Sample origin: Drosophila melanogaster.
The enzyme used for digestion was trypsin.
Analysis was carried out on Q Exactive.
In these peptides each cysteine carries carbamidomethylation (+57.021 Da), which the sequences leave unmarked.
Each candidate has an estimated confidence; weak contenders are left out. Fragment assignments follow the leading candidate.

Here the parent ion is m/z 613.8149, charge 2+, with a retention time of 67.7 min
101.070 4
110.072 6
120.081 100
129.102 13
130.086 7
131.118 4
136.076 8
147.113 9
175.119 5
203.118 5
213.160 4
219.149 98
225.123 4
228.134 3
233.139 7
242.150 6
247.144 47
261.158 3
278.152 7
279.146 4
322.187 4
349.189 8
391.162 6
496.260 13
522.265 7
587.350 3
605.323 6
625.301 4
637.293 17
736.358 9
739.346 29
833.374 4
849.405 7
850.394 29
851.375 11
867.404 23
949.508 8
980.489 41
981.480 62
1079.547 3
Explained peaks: 147.11 -> y1 +K; 278.15 -> y2 +M; 349.19 -> y3 +A; 496.26 -> y4 +F; 625.30 -> y5 +E; 739.35 -> y6 +N; 867.40 -> y7 +Q; 980.49 -> y8 +L; 1079.55 -> y9 +V; 247.14 -> b2 +FV; 129.10 -> y1-H2O; 130.09 -> y1-NH3; 849.41 -> y7-H2O; 219.15 -> a2; 213.16 -> int. VL; 242.15 -> int. LQ; 391.16 -> int. NEF; 101.07 -> imm. Q; 120.08 -> imm. F
Suggested sequence: FVLQNEFAMK [almost certain]
PTMs: none | Molecular formula: C57H87N13O15S | Mass error: -1.0 ppm | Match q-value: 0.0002 | Measured neutral mass: 1225.615 Da | Residues the ladder does not order: none